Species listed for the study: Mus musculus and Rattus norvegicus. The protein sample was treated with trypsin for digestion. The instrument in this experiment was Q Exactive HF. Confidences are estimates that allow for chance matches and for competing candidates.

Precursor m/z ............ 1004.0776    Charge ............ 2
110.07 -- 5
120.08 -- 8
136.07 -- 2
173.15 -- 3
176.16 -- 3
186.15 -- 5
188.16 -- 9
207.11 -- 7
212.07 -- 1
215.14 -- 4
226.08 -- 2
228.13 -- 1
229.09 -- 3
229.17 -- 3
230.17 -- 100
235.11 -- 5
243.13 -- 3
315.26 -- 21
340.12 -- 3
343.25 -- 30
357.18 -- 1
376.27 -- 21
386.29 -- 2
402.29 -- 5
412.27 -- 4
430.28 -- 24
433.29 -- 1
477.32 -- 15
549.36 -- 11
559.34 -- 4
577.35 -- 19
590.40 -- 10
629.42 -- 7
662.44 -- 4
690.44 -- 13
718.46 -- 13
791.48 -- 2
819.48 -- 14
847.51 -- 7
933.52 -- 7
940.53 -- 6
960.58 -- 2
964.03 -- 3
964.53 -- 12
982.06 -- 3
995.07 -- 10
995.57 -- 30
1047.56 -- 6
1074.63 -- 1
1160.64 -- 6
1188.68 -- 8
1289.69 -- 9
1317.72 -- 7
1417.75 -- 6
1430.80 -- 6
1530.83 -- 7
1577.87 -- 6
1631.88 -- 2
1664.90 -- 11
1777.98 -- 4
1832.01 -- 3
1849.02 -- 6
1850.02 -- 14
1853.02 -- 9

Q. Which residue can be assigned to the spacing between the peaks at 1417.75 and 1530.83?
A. The separation is 113.08, consistent with leucine or isoleucine (L/I) at residue mass 113.08.

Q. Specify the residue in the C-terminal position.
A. The residue is lysine (K).

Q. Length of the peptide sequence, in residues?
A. Number of residues: 13.

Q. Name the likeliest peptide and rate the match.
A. {"[TMT6plex]-ISFLENNLEQLTK[TMT6plex]": "99%"}

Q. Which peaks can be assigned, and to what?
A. imm. F = 120.08; SF-CO internal = 207.11; LT internal = 215.14; NL internal = 228.13; NN internal = 229.09; whole tag = 230.17; SF internal = 235.11; LE internal = 243.13; a1 = 315.26; b1 = 343.25; LEN internal = 357.18; y1 = 376.27; a2 = 402.29; b2-H2O = 412.27; b2 = 430.28; y2 = 477.32; a3 = 549.36; b3-H2O = 559.34; b3 = 577.35; y3 = 590.40; a4 = 662.44; b4 = 690.44; y4 = 718.46; a5 = 791.48; b5 = 819.48; y5 = 847.51; b6 = 933.52; y6 = 960.58; parent-H2O(2+) = 995.07; parent-NH3(2+) = 995.57; b7 = 1047.56; y7 = 1074.63; b8 = 1160.64; y8 = 1188.68; b9 = 1289.69; y9 = 1317.72; b10 = 1417.75; y10 = 1430.80; b11 = 1530.83; y11 = 1577.87; b12 = 1631.88; y12 = 1664.90